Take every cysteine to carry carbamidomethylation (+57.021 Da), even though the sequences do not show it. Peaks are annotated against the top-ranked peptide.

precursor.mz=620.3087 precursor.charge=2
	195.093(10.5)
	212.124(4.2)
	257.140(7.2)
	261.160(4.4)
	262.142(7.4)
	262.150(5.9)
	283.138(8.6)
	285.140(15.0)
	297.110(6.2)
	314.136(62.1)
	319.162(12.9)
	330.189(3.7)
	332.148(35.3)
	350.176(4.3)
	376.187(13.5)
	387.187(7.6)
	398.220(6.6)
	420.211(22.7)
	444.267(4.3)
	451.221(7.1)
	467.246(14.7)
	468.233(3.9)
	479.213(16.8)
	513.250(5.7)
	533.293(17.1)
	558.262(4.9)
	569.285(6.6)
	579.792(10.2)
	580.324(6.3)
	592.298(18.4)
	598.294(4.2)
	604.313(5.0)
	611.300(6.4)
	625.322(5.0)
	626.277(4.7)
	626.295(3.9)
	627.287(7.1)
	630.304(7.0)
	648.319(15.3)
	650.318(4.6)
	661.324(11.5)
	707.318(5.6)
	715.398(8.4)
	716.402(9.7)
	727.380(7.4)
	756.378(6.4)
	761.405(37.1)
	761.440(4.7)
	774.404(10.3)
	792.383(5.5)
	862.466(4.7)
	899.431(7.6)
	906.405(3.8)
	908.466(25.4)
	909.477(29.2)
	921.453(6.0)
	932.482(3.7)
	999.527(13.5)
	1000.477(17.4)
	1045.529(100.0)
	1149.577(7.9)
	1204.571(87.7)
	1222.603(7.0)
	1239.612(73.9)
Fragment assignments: y2 262.14 | y3 319.16 | y4 420.21 | y5 533.29 | y6 648.32 | y7 761.41 | y8 908.47 | y9 1045.53 | b3 332.15 | b4 479.21 | b5 592.30 | b6 707.32 | b8 921.45 | y6-H2O 630.30 | b3-H2O 314.14 | a4 451.22 | p-H2O++ 611.30 | p 1239.61 | internal-FL 261.16 | internal-FLS(+27.99) 376.19 | internal-S(+27.99)ITG 387.19 | internal-HFL 398.22 | y8 M+1 909.48
Peptide matches:
#1 GHHFLS(+27.99)ITGDK (confidence 90%)
Mods: formylation on S6 | Molecular formula: C55H82N16O17 | Calculated monoisotopic mass: 1238.6044 Da | Mass error: -1.2 ppm | Explained intensity: 59% | Cleavages seen: 8 of 10 | Observed mass: 1238.603 Da

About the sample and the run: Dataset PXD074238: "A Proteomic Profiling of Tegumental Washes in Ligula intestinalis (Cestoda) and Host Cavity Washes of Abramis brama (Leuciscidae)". Conditions of this sample: extract: PBS wash with protease inhibitors. The digesting enzyme was trypsin. Acquisition instrument: timsTOF Pro.